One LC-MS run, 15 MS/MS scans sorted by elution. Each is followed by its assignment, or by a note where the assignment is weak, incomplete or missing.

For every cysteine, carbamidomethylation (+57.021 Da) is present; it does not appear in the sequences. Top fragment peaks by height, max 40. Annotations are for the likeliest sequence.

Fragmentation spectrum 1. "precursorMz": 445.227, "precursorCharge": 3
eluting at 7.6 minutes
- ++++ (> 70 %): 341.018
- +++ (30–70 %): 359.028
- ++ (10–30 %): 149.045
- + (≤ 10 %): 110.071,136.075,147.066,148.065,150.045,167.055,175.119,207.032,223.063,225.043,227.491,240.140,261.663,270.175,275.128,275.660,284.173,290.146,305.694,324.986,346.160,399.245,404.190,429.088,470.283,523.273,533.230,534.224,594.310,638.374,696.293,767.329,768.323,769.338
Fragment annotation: 175.119 [y1] | 290.146 [y2] | 404.190 [y3] | 533.230 [y4] | 696.293 [y5] | 767.329 [y6] | 399.245 [b3] | 284.173 [b5++] | 638.374 [b6] | 240.140 [b4-NH3++] | 275.660 [b5-NH3++] | 136.075 [imm Y]
Best candidate: RKNPAAYENDR
Reliability: good, 90%
Cleavages seen: 7 of 10
Observed mass: 1332.659 Da
Stretches of unproven order: R1-N3, P4-A5

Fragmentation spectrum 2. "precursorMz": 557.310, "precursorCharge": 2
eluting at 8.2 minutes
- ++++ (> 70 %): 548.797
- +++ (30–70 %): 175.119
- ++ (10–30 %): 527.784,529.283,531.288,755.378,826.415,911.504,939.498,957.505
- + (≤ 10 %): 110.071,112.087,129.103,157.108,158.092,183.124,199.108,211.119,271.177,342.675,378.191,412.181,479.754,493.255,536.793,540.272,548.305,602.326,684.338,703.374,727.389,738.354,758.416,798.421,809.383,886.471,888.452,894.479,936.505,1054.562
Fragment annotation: 175.119 [y1] | 758.416 [y7] | 886.471 [y8] | 957.505 [y9] | 684.338 [b6] | 342.675 [b6++] | 755.378 [b7] | 378.191 [b7++] | 826.415 [b8] | 939.498 [b9] | 157.108 [y1-H2O] | 158.092 [y1-NH3] | 271.177 [y2-NH3] | 211.119 [b2-NH3] | 738.354 [b7-NH3] | 809.383 [b8-NH3] | 798.421 [a8] | 911.504 [a9] | 548.305 [precursor-H2O++] | 548.797 [precursor-NH3++] | 112.087 [imm R-NH3]
Best candidate: RAQAEQAALR
Reliability: firm, 99%
Cleavages seen: 7 of 9
Observed mass: 1112.605 Da
Stretches of unproven order: A4-Q6

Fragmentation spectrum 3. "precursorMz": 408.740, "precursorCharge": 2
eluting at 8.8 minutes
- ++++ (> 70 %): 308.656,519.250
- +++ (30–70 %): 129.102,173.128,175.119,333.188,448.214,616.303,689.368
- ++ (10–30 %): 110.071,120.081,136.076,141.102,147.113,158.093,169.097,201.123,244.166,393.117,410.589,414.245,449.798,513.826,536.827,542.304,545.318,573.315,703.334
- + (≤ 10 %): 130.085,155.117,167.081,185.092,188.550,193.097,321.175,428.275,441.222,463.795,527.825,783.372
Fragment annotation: 147.113 [y1] | 244.166 [y2] | 573.315 [b6] | 129.102 [y1-H2O] | 130.085 [y1-NH3] | 169.097 [b2-NH3] | 545.318 [a6]
Best candidate: KGSRGSPK
Reliability: good, 90%
Cleavages seen: 2 of 7
Observed mass: 815.465 Da
Stretches of unproven order: K1-S6

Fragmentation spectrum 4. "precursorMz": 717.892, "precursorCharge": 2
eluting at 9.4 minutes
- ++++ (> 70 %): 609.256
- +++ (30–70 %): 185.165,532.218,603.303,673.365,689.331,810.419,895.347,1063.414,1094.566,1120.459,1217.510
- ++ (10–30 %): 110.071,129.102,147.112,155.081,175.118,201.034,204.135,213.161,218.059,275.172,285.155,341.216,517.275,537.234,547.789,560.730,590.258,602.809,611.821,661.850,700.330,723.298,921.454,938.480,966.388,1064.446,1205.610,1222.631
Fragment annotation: 147.112 [y1] | 204.135 [y2] | 275.172 [y3] | 517.275 [y5] | 673.365 [y7] | 810.419 [y8] | 938.480 [y9] | 1094.566 [y11] | 547.789 [y11++] | 1222.631 [y12] | 611.821 [y12++] | 213.161 [b2] | 341.216 [b3] | 129.102 [y1-H2O] | 921.454 [y9-NH3] | 1205.610 [y12-NH3] | 603.303 [y12-NH3++] | 185.165 [a2] | 285.155 [internal-VQG] | 110.071 [imm H]
Best candidate: IVQGVQHGVNQAGK
Reliability: firm, 99%
Cleavages seen: 9 of 13
Observed mass: 1433.769 Da
Stretches of unproven order: I1-V2, G4-V5, G8-V9, N10-Q11

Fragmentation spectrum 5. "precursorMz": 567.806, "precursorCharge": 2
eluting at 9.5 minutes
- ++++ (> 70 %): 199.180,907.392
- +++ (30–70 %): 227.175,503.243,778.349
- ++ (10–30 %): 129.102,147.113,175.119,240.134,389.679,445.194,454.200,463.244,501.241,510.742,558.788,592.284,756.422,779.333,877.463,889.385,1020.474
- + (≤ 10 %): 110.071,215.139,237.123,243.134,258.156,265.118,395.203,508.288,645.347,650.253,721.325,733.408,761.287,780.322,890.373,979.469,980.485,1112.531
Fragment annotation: 147.113 [y1] | 733.408 [y7] | 877.463 [y9] | 129.102 [y1-H2O] | 240.134 [b2-H2O] | 558.788 [precursor-H2O++]
Best candidate: EKGSSASEVLK
Reliability: good, 90%
Cleavages seen: 3 of 10
Observed mass: 1133.597 Da
Stretches of unproven order: E1-K2, G3-S4, S5-L10

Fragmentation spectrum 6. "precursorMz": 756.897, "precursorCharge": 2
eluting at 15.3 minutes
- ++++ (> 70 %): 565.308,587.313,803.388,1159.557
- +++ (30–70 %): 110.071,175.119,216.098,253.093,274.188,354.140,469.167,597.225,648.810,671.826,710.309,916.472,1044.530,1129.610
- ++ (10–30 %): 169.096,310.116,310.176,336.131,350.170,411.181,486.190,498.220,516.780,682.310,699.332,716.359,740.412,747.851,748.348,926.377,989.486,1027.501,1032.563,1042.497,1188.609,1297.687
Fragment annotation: 175.119 [y1] | 1032.563 [y10] | 516.780 [y10++] | 1129.610 [y11] | 565.308 [y11++] | 1297.687 [y13] | 216.098 [b2] | 110.071 [imm H]
Best candidate: SQPAPPPLTHASGPR
Reliability: good, 90%
Cleavages seen: 4 of 14
Observed mass: 1511.779 Da
Stretches of unproven order: S1-Q2, P3-A4, P6-P14
Likely co-fragmented peptide: DTHDQLSEPSEVR [z=2] - 274.188 [y2] | 354.140 [b3] | 469.167 [b4] | 587.313 [y5] | 597.225 [b5] | 710.309 [b6] | 716.359 [y6] | 803.388 [y7] | 916.472 [y8] | 1044.530 [y9] | 1159.557 [y10]

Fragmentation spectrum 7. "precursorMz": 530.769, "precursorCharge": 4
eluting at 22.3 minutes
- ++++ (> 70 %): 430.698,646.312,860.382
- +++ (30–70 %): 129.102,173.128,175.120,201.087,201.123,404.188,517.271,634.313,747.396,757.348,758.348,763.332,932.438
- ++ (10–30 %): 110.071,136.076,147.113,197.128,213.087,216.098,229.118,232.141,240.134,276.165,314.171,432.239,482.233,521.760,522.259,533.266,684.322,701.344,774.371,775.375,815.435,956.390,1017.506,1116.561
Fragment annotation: 175.120 [y1] | 482.233 [y4] | 956.390 [y8] | 110.071 [imm H] | 136.076 [imm Y]
Best candidate: TTIHQLTLQKEEDTSGYR
Reliability: tentative, 60%
Observed mass: 2119.047 Da
Likely co-fragmented peptide: TNEKVELQELNDR [z=3] - 216.098 [b2] | 404.188 [y3] | 517.271 [y4] | 646.312 [y5] | 701.344 [b6] | 774.371 [y6]

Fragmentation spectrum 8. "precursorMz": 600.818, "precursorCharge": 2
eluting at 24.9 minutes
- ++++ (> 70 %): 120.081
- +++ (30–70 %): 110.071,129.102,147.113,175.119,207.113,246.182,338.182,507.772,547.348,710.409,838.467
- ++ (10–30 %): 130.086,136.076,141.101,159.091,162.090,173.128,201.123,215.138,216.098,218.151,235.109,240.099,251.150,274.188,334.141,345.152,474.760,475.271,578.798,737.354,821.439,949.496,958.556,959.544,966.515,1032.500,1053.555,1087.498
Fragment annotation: 147.113 [y1] | 246.182 [y2] | 547.348 [y5] | 710.409 [y6] | 838.467 [y7] | 966.515 [y8] | 1053.555 [y9] | 235.109 [b2] | 129.102 [y1-H2O] | 130.086 [y1-NH3] | 821.439 [y7-NH3] | 949.496 [y8-NH3] | 474.760 [y8-H2O++] | 345.152 [b3-H2O] | 207.113 [a2] | 215.138 [internal-TI] | 216.098 [internal-SQ] | 120.081 [imm F] | 136.076 [imm Y]
Best candidate: FSQQYSTIVK
Reliability: firm, 99%
Cleavages seen: 7 of 9
Observed mass: 1199.621 Da
Stretches of unproven order: S6-I8

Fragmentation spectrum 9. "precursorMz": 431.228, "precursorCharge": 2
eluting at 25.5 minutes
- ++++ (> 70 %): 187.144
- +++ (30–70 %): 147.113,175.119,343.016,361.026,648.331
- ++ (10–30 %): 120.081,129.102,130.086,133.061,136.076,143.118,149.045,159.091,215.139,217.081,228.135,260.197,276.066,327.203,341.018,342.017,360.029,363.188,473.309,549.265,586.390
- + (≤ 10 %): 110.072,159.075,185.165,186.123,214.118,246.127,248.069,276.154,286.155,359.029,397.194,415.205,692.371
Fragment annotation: 147.113 [y1] | 260.197 [y2] | 473.309 [y4] | 586.390 [y5] | 276.066 [b2] | 129.102 [y1-H2O] | 130.086 [y1-NH3] | 248.069 [a2]
Best candidate: DCLNVLK
Reliability: firm, 98%
Cleavages seen: 4 of 6
Observed mass: 860.441 Da
Stretches of unproven order: D1-C2, N4-V5

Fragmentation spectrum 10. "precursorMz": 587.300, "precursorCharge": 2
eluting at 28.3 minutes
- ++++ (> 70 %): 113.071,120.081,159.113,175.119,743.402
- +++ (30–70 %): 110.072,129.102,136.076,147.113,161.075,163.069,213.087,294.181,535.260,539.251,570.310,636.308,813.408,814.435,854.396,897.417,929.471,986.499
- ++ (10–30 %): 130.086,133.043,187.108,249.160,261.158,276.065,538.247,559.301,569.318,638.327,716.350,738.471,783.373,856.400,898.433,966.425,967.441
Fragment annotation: 175.119 [y1] | 743.402 [y6] | 814.435 [y7] | 929.471 [y8] | 120.081 [imm F]
Best candidate: FPDAPETLQR
Reliability: good, 90%
Cleavages seen: 4 of 9
Observed mass: 1172.585 Da
Stretches of unproven order: F1-P2, P5-Q9

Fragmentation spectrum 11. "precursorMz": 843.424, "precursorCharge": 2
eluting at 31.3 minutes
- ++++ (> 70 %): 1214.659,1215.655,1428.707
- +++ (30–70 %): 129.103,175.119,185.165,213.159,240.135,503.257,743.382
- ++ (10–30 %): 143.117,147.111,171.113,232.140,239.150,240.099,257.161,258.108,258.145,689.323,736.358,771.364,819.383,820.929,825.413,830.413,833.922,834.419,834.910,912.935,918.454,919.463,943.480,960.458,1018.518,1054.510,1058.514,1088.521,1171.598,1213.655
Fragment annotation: 147.111 [y1] | 743.382 [y6] | 830.413 [y7] | 1058.514 [y9] | 1171.598 [y10] | 171.113 [b2] | 943.480 [b10] | 129.103 [y1-H2O] | 257.161 [y2-H2O] | 258.145 [y2-NH3] | 143.117 [a2] | 834.419 [precursor-H2O++] | 834.910 [precursor-NH3++]
Best candidate: AVESGALDLSPSFHQK
Reliability: good, 90%
Cleavages seen: 6 of 15
Observed mass: 1684.833 Da
Stretches of unproven order: A1-V2, E3-A6, D8-L9, P11-Q15

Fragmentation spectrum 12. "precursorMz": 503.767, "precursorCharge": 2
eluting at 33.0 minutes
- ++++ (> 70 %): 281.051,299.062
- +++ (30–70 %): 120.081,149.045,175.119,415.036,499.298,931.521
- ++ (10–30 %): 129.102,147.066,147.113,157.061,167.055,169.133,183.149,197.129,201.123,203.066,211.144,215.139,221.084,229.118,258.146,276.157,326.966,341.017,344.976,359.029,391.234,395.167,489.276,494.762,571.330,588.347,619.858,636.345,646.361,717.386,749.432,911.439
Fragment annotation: 175.119 [y1] | 489.276 [y4] | 636.345 [y5] | 749.432 [y6] | 494.762 [precursor-H2O++] | 120.081 [imm F]
Best candidate: QELFSNLR
Reliability: firm, 99%
Cleavages seen: 4 of 7
Observed mass: 1005.519 Da
Stretches of unproven order: Q1-E2, S5-L7

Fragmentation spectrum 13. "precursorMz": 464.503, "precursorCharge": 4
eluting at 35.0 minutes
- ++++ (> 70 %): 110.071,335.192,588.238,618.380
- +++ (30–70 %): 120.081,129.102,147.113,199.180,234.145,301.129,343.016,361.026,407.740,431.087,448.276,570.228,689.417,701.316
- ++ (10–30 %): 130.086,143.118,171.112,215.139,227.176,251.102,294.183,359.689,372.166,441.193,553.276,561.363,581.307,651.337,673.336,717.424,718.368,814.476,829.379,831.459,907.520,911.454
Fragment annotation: 147.113 [y1] | 294.183 [y2] | 581.307 [y5] | 718.368 [y6] | 359.689 [y6++] | 831.459 [y7] | 227.176 [b2] | 129.102 [y1-H2O] | 130.086 [y1-NH3] | 199.180 [a2] | 110.071 [imm H] | 120.081 [imm F]
Best candidate: ILGSGVHSSSVLHGMVFK
Reliability: good, 90%
Cleavages seen: 6 of 17
Observed mass: 1853.983 Da
Stretches of unproven order: G3-V11, G14-V16

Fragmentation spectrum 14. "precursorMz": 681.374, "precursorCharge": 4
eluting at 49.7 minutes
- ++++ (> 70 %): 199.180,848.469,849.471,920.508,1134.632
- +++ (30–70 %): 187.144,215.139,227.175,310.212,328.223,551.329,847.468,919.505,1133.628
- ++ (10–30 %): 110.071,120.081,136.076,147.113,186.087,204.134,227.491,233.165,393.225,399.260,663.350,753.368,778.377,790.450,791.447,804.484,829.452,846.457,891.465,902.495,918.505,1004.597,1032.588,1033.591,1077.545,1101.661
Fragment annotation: 147.113 [y1] | 204.134 [y2] | 902.495 [y8] | 891.465 [y17++] | 393.225 [b4] | 663.350 [y13-H2O++] | 110.071 [imm H]
Best candidate: AAIHPPALAVLSHTPDGATQTIAWVGK
Reliability: tentative, 60%
Observed mass: 2721.467 Da
Likely co-fragmented peptide: IITLAGPTNAIFK [z=2] - 227.175 [b2] | 328.223 [b3] | 790.450 [y7] | 847.468 [y8] | 918.505 [y9]

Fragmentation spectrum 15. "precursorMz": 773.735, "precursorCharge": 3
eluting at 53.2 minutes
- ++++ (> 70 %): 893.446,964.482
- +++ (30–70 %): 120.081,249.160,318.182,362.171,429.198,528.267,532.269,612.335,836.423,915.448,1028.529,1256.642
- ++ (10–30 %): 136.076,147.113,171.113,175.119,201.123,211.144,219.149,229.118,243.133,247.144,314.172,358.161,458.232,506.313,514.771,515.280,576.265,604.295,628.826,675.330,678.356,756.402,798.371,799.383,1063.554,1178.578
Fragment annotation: 175.119 [y1] | 506.313 [y4] | 678.356 [y6] | 836.423 [y8] | 893.446 [y9] | 964.482 [y10] | 1063.554 [y11] | 1178.578 [y12] | 532.269 [b4] | 915.448 [b8] | 458.232 [b8++] | 1028.529 [b9] | 514.771 [b9++] | 1256.642 [b11] | 628.826 [b11++] | 171.113 [internal-VA] | 201.123 [internal-LD-CO] | 229.118 [internal-LD] | 120.081 [imm F]
Best candidate: MRPFPGTQLLDVAGGTGDIAFR
Reliability: firm, 99%
Cleavages seen: 11 of 21
Observed mass: 2318.183 Da
Stretches of unproven order: M1-F4, P5-Q8, G15-T16, G17-D18, I19-F21

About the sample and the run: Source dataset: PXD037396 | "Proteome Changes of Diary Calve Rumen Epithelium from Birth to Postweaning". Sample source (organism): Bos taurus. Digestion was done with trypsin. How were the spectra acquired? On Q Exactive HF, using HCD.